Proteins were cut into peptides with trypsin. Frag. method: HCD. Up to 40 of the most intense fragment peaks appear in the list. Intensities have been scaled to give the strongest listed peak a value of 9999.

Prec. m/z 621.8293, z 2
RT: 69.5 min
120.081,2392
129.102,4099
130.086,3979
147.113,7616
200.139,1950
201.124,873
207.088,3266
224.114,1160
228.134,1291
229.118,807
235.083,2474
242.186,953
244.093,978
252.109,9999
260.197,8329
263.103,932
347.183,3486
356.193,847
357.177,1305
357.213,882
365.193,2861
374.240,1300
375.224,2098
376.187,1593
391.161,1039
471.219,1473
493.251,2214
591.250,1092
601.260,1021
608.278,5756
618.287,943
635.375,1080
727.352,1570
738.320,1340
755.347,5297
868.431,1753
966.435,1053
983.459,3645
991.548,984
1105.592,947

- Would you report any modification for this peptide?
  Yes; deamidation on N8.

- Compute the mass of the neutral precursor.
  Applying (m/z − 1.00728) × 2 yields 1241.644 Da.

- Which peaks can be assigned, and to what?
  * 147.113 = y1
* 260.197 = y2
* 375.224 = y3
* 635.375 = y5
* 991.548 = y8
* 1105.592 = y9
* 252.109 = b2
* 365.193 = b3
* 493.251 = b4
* 608.278 = b5
* 755.347 = b6
* 868.431 = b7
* 983.459 = b8
* 129.102 = y1-H2O
* 130.086 = y1-NH3
* 242.186 = y2-H2O
* 357.213 = y3-H2O
* 235.083 = b2-NH3
* 347.183 = b3-H2O
* 591.250 = b5-NH3
* 738.320 = b6-NH3
* 966.435 = b8-NH3
* 224.114 = a2
* 727.352 = a6
* 200.139 = int. NL-CO
* 201.124 = int. IN[Deamidated]-CO
* 228.134 = int. NL
* 229.118 = int. IN[Deamidated]
* 244.093 = int. QD
* 263.103 = int. DF
* 356.193 = int. NLQ
* 357.177 = int. LQD
* 376.187 = int. DFI
* 391.161 = int. QDF
* 471.219 = int. NLQD
* 120.081 = imm. F

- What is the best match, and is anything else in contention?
  1) HNLQDFIN[Deamidated]IK	very strong, 99%

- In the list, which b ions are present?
  b2, b3, b4, b5, b6, b7 and b8.

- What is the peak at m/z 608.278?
  The peak at m/z 608.278 belongs to b5, i.e. the first 5 residues (HNLQD), charge 1+.